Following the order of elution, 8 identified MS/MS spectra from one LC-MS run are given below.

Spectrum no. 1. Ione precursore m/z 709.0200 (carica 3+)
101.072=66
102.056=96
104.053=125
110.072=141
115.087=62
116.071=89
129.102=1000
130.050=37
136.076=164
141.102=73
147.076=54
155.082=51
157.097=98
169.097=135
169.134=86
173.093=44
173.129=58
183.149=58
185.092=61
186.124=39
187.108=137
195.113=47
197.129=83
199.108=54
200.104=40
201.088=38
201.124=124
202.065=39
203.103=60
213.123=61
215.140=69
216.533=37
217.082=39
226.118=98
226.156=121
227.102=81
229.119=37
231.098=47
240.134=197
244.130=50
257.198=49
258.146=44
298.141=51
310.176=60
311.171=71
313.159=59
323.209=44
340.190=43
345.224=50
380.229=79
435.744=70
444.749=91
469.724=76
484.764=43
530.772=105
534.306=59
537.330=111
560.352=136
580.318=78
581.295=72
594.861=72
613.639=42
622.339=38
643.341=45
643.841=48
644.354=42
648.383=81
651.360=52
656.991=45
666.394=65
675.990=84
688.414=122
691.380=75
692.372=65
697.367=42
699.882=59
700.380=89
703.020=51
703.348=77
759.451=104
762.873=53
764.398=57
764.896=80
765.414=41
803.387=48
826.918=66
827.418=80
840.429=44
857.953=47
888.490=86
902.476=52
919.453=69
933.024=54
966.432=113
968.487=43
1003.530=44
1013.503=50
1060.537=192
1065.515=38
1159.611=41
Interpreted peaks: 345.224 y3, 560.352 y5, 688.414 y6, 759.451 y7, 380.229 y7(2+), 888.490 y8, 444.749 y8(2+), 1003.530 y9, 1060.537 y10, 530.772 y10(2+), 1159.611 y11, 580.318 y11(2+), 762.873 y14(2+), 826.918 y15(2+), 919.453 y17(2+), 656.991 y18(3+), 1013.503 y19(2+), 157.097 b2, 803.387 b8, 966.432 b9, 1065.515 b10, 435.744 y8-H2O(2+), 129.102 a2, 703.020 parent-H2O(3+), 703.348 parent-NH3(3+), 101.072 imm. Q, 102.056 imm. E, 104.053 imm. M, 136.076 imm. Y, 827.418 y15(2+) isotope
Peptide candidates:
* VGMGQKDSYVGDEAQSKRGI (0.99)
Elemental formula: C88H145N27O32S
Monoisotopic mass: 2124.0270 Da
Intensity explained: 43%
Neutral mass: 2124.038 Da

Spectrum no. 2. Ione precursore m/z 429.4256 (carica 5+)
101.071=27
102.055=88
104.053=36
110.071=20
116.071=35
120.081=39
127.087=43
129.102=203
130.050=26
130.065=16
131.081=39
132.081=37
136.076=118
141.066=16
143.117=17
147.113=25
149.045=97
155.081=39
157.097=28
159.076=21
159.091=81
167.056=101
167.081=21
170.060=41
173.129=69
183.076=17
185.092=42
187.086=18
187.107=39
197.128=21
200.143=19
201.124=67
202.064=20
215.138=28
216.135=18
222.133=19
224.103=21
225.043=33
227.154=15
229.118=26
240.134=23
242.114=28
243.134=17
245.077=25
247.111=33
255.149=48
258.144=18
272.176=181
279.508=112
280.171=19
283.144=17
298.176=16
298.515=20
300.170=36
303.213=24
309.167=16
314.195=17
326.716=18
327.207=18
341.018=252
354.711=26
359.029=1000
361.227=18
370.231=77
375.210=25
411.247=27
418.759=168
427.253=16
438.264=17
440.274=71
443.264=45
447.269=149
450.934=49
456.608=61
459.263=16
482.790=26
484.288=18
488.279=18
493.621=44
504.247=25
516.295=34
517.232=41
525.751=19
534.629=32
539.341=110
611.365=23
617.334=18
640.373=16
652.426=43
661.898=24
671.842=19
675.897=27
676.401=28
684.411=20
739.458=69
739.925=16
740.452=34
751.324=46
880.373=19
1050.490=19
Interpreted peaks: 147.113 y1, 303.213 y2, 440.274 y3, 539.341 y4, 652.426 y5, 326.716 y5(2+), 739.458 y6, 370.231 y6(2+), 418.759 y7(2+), 279.508 y7(3+), 447.269 y8(2+), 298.515 y8(3+), 482.790 y9(2+), 300.170 b2, 1050.490 b8, 525.751 b8(2+), 129.102 y1-H2O, 361.227 y6-H2O(2+), 438.264 y8-H2O(2+), 517.232 b8-NH3(2+), 272.176 a2, 224.103 int. GPS-H2O, 242.114 int. GPS, 298.176 int. PSI, 101.071 imm. Q, 102.055 imm. E, 110.071 imm. H, 136.076 imm. Y, 159.091 imm. W
Peptide candidates:
* WISKQEYDEAGPSIVHRK (0.99)
Elemental formula: C96H147N27O29
Monoisotopic mass: 2142.0858 Da
Intensity explained: 36%
Neutral mass: 2142.092 Da

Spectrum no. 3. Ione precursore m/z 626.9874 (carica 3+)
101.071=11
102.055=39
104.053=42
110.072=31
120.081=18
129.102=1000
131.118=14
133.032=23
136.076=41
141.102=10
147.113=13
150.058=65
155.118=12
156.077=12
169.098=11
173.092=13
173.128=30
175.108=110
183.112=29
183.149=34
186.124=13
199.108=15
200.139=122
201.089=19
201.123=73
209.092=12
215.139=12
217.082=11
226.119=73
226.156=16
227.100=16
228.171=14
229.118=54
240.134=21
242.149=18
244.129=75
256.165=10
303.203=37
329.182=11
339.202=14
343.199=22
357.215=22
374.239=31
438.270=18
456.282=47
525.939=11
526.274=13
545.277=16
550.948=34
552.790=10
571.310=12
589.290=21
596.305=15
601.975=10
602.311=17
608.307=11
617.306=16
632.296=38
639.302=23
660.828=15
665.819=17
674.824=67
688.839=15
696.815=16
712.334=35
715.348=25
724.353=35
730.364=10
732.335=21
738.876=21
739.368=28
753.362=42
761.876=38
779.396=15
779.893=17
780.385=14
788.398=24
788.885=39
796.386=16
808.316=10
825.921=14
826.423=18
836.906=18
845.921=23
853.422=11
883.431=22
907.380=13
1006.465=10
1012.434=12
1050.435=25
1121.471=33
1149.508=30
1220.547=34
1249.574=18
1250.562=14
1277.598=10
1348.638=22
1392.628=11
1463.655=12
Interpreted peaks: 175.108 y2, 303.203 y3, 374.239 y4, 712.334 y12(2+), 761.876 y13(2+), 825.921 y14(2+), 550.948 y14(3+), 883.431 y15(2+), 589.290 y15(3+), 229.118 b2, 357.215 b3, 456.282 b4, 571.310 b5, 632.296 b10(2+), 688.839 b11(2+), 753.362 b12(2+), 788.885 b13(2+), 339.202 b3-H2O, 438.270 b4-H2O, 201.123 a2, 329.182 int. EAK, 343.199 int. DKV, 102.055 imm. E, 136.076 imm. Y, 826.423 y14(2+) isotope
Peptide candidates:
* IDKVDEERYDLEAKVG (0.99)
Elemental formula: C81H131N21O30
Monoisotopic mass: 1877.9371 Da
Intensity explained: 25%
Neutral mass: 1877.940 Da

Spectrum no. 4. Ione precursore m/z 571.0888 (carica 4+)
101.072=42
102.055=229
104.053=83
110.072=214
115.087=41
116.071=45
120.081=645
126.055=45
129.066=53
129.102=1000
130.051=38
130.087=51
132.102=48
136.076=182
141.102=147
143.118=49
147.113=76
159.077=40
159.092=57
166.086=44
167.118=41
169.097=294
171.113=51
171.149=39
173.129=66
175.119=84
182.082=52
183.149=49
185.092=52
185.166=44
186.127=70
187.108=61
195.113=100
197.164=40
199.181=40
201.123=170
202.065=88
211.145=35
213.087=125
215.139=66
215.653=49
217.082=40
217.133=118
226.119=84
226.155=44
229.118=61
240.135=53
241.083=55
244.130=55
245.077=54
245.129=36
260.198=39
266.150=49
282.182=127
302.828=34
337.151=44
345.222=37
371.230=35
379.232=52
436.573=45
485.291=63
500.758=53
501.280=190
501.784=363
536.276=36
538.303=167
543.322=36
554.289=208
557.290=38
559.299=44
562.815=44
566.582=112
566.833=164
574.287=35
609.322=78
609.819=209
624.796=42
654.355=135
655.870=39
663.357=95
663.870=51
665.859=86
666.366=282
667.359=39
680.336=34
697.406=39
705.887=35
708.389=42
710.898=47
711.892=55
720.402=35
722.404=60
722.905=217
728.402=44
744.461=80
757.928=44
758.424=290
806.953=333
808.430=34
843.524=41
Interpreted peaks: 147.113 y1, 260.198 y2, 744.461 y6, 843.524 y7, 245.077 b2, 663.357 b11(2+), 129.102 y1-H2O, 130.087 y1-NH3, 371.230 y3-NH3, 654.355 b11-H2O(2+), 710.898 b12-H2O(2+), 102.055 a1, 217.082 a2, 566.582 parent-H2O(4+), 566.833 parent-NH3(4+), 101.072 imm. Q
Peptide candidates:
* EDKKNVVRLQDLVDKLQLK (0.90)
Elemental formula: C100H177N29O31
Monoisotopic mass: 2280.3165 Da
Intensity explained: 23%
Neutral mass: 2280.326 Da

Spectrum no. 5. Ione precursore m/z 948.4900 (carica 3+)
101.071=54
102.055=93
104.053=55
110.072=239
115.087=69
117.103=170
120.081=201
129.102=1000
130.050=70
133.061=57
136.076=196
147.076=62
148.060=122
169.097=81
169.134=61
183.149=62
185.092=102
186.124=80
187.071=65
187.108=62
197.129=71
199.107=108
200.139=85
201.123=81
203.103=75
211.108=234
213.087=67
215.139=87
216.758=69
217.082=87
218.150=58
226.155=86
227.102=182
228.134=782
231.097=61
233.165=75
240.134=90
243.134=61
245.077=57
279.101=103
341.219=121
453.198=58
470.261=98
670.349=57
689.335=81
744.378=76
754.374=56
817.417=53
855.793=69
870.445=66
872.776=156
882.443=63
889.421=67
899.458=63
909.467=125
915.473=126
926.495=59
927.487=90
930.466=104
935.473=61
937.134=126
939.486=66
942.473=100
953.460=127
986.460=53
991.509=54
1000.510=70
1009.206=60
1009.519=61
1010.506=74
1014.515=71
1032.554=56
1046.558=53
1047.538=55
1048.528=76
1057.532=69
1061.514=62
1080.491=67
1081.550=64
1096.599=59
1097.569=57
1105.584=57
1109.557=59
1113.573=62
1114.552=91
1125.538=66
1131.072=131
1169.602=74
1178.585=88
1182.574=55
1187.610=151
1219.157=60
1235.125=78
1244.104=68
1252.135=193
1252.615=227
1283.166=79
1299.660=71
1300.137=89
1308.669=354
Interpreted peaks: 148.060 y1, 279.101 y2, 689.335 y11(2+), 889.421 y15(2+), 953.460 y16(2+), 1131.072 y19(2+), 1187.610 y20(2+), 1252.135 y21(2+), 1308.669 y22(2+), 872.776 y22(3+), 228.134 b2, 341.219 b3, 470.261 b4, 1283.166 b22(2+), 130.050 y1-H2O, 1178.585 y20-H2O(2+), 1299.660 y22-H2O(2+), 1300.137 y22-NH3(2+), 211.108 b2-NH3, 200.139 a2, 942.473 parent-H2O(3+), 101.071 imm. Q, 102.055 imm. E, 104.053 imm. M
Peptide candidates:
* VQLELNQIKGEVDRKLAEKDEEME (0.90)
Elemental formula: C120H203N33O44S
Monoisotopic mass: 2842.4382 Da
Intensity explained: 33%
Neutral mass: 2842.448 Da

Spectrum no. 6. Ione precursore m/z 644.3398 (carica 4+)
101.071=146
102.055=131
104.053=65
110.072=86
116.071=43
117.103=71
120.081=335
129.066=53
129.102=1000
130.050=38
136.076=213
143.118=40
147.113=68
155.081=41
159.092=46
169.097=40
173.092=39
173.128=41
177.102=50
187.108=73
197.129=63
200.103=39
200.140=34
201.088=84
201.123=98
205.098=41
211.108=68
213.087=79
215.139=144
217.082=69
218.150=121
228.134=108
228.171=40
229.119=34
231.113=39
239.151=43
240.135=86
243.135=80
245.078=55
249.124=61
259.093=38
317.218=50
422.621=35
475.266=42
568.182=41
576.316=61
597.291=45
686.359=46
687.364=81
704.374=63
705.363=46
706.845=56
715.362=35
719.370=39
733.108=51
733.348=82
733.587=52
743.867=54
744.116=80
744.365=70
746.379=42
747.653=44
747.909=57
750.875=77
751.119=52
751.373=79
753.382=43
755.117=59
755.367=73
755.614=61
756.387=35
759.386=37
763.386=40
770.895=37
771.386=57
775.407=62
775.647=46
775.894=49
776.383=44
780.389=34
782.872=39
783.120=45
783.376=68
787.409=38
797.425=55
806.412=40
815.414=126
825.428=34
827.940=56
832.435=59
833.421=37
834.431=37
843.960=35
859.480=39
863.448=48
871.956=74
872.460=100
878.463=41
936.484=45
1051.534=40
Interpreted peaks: 218.150 y2, 317.218 y3, 815.414 y13(2+), 871.956 y14(2+), 475.266 b4, 576.316 b5, 704.374 b6, 832.435 b7, 753.382 b18(3+), 200.140 y2-H2O, 201.123 y2-NH3, 806.412 y13-H2O(2+), 863.448 y14-NH3(2+), 239.151 b2-H2O, 240.135 b2-NH3, 120.081 b2-H2O(2+), 101.071 imm. Q, 102.055 imm. E, 110.072 imm. H, 872.460 y14(2+) isotope
Peptide candidates:
* KQAFTQQIEEFKRHVEEEVKA (0.90)
Elemental formula: C114H180N32O36
Monoisotopic mass: 2573.3238 Da
Intensity explained: 25%
Neutral mass: 2573.330 Da

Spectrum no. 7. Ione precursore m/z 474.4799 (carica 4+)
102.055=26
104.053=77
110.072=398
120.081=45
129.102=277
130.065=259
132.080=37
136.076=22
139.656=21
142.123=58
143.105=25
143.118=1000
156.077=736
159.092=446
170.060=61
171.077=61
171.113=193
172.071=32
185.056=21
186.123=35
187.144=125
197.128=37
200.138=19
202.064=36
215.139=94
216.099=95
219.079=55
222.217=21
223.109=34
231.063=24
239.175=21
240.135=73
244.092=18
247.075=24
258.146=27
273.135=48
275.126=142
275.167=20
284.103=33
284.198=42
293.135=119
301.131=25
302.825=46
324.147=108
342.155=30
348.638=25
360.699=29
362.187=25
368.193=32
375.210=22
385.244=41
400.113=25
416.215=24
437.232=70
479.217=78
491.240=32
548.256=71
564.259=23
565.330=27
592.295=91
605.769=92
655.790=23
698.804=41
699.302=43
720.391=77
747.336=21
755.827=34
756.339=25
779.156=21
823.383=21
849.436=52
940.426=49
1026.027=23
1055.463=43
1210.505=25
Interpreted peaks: 156.077 y1, 293.135 y2, 479.217 y3, 592.295 y4, 720.391 y5, 360.699 y5(2+), 849.436 y6, 548.256 y8(2+), 605.769 y9(2+), 698.804 y10(2+), 755.827 y11(2+), 171.113 b2, 284.198 b3, 385.244 b4, 275.126 y2-H2O, 416.215 y6-H2O(2+), 143.118 a2, 187.144 int. IT-CO, 197.128 int. IT-H2O, 215.139 int. IT, 216.099 int. TN, 219.079 int. DM-CO, 231.063 int. DD, 240.135 int. EK-H2O, 247.075 int. DM, 258.146 int. EK, 273.135 int. NW-CO, 301.131 int. NW, 324.147 int. WH, 437.232 int. IWH, 102.055 imm. E, 104.053 imm. M, 110.072 imm. H, 159.092 imm. W, 699.302 y10(2+) isotope
Peptide candidates:
* GIITNWDDMEKIWHH (0.99)
Elemental formula: C86H123N23O24S
Monoisotopic mass: 1893.8832 Da
Intensity explained: 73%
Neutral mass: 1893.890 Da

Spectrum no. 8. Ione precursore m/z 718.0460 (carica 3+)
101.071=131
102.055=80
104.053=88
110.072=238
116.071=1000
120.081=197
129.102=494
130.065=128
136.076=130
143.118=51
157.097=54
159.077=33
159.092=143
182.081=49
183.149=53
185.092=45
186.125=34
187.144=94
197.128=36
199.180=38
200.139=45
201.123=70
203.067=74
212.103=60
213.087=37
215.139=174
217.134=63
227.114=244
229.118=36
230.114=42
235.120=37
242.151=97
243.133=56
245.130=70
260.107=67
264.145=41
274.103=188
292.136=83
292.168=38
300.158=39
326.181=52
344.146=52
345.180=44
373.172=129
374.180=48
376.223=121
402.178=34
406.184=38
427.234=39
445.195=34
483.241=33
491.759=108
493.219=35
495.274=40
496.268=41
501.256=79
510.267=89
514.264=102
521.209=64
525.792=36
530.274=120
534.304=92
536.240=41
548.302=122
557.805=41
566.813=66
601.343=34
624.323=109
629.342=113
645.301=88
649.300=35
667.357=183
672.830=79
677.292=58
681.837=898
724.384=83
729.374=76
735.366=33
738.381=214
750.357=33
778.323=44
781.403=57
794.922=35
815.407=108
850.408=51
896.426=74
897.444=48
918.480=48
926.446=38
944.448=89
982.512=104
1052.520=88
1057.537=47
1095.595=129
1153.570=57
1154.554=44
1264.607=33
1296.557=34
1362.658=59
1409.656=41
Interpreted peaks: 227.114 y2, 326.181 y3, 427.234 y4, 514.264 y5, 645.301 y6, 815.407 y8, 944.448 y9, 1057.537 y10, 200.139 b2, 982.512 b9, 491.759 b9(2+), 1095.595 b10, 548.302 b10(2+), 926.446 y9-H2O, 483.241 b9-NH3(2+), 102.055 imm. E, 104.053 imm. M, 110.072 imm. H, 120.081 imm. F
Peptide candidates:
* AKVIHDNFGIIEGLMSTVHA (0.99)
Elemental formula: C96H154N26O28S
Monoisotopic mass: 2151.1147 Da
Intensity explained: 20%
Neutral mass: 2151.116 Da

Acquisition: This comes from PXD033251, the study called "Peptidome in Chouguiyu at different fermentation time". The sample is from Siniperca chuatsi. Sample conditions: material: fermented fish (Chouguiyu); treatment: spontaneous fermentation; time: 8 days fermentation; extract: peptide extract (0.01 M HCl, ethanol deproteinised). The spectra come from peptides that were not subjected to protease digestion. Instrument: Q Exactive HF (fragmentation by HCD).